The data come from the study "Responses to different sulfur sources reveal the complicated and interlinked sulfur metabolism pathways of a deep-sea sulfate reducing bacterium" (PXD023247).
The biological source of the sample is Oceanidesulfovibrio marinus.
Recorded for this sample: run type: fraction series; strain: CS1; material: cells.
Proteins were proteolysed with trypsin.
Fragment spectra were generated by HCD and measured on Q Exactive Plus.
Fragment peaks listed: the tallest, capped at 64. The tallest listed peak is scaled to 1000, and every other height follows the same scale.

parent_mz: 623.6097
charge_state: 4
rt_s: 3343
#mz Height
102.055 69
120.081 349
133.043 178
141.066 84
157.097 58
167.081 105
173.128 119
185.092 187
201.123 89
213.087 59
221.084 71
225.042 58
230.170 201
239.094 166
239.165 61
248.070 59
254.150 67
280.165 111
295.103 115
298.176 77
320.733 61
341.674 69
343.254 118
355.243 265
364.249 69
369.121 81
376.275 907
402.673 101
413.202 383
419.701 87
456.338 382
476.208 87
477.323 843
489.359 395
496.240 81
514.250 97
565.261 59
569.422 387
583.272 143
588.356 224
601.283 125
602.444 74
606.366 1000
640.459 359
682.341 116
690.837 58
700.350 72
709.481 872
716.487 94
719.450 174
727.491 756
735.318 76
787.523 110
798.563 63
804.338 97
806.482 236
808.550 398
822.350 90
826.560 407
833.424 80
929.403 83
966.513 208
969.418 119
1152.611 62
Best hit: (tmt)-LIIASVPSLDTSVC(cam)SIETK(tmt) (more likely than not) or (tmt)-LIIASVPSLDTSVC(cam)SLETK(tmt) (less likely)
Matched peaks, assuming the first:
y(3) 606.366
y(1) 376.275
b(5)-H2O 709.481
y(2) 477.323
b(5) 727.491
b(6) 826.560
b(6)-H2O 808.550
b(3) 569.422
int. PSLD 413.202
b(2) 456.338
b(4) 640.459
y(5) 806.482
y(3)-H2O 588.356
y(6) 966.513
tag ion 230.170
int. PS 185.092
C(cam) immonium 133.043
y(4) 719.450
int. PSLDTS 601.283
int. SL-CO 173.128
b(1) 343.254
int. PSL-H2O 280.165
int. PS-H2O 167.081
int. PSLDT 514.250
int. SL 201.123
y(13)²⁺ 833.424
int. PSL 298.176
E immonium 102.055
a(6) 798.563
y(8) 1152.611
y(2)²⁺ 239.165
int. C(cam)S 248.070
int. PS-CO 157.097
Probable co-eluting peptide: (tmt)-GEDGM(ox)SFIANLLK(tmt)/3 at m/z 623.68, with y(2) 489.359, y(3) 602.444, y(4) 716.487, b(5) 735.318, y(5) 787.523, b(6) 822.350, b(7) 969.418